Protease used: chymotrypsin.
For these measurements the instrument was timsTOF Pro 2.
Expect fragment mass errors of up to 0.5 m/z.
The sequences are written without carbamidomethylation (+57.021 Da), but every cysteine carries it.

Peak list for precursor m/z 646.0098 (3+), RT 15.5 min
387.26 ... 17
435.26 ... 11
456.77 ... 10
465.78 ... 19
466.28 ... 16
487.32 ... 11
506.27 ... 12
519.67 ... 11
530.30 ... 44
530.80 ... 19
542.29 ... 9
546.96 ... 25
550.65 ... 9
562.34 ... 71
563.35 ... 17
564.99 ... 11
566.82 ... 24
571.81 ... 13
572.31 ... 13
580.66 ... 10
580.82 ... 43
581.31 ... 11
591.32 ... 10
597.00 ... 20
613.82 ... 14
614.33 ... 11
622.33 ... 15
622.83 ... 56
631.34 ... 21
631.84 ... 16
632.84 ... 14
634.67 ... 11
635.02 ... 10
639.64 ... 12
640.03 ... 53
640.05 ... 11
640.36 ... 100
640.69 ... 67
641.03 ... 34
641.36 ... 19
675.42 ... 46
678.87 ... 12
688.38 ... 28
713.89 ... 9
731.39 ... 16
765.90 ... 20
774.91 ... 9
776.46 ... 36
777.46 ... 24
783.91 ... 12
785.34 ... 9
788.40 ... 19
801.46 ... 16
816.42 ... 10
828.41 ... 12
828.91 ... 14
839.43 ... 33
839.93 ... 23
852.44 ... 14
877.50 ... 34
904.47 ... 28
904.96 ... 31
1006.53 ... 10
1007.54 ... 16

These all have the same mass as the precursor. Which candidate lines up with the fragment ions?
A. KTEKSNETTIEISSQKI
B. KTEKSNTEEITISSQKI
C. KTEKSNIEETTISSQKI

Option C.

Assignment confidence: 0.99
Interpreted peaks:
465.78 → b(8)²⁺
487.32 → b(4)
530.30 → b(9)²⁺
562.34 → y(5)
563.35 → y(5) 13C
580.82 → b(10)²⁺
631.34 → b(11)²⁺
640.36 → precursor-H2O³⁺
675.42 → y(6)
688.38 → b(6)
731.39 → b(13)²⁺
774.91 → b(14)²⁺
776.46 → y(7)
801.46 → b(7)
877.50 → y(8)
904.96 → y(16)²⁺
1006.53 → y(9)